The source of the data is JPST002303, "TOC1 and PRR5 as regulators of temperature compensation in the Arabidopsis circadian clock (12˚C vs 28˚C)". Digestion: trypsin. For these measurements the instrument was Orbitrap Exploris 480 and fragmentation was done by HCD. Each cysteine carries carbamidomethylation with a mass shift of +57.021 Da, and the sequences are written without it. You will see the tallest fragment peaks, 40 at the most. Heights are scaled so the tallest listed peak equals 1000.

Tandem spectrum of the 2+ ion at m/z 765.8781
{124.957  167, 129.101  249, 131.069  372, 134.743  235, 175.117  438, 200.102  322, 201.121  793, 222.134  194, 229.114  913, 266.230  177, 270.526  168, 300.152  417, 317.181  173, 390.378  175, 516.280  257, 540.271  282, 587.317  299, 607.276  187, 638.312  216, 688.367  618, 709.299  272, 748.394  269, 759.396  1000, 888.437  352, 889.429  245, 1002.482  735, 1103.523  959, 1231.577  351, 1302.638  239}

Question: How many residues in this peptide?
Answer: 14 amino acid residues.

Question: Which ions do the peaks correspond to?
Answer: y1+ = 175.117, a2+ = 201.121, b2+ = 229.114, b3+ = 300.152, y4+ = 516.280, y5+ = 587.317, y6+ = 688.367, y7+ = 759.396, y8+ = 888.437, y9+ = 1002.482, y10+ = 1103.523, y11+ = 1231.577, y12+ = 1302.638

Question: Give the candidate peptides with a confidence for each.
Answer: DLAQTNEATANNLR
Confidence in the match: very high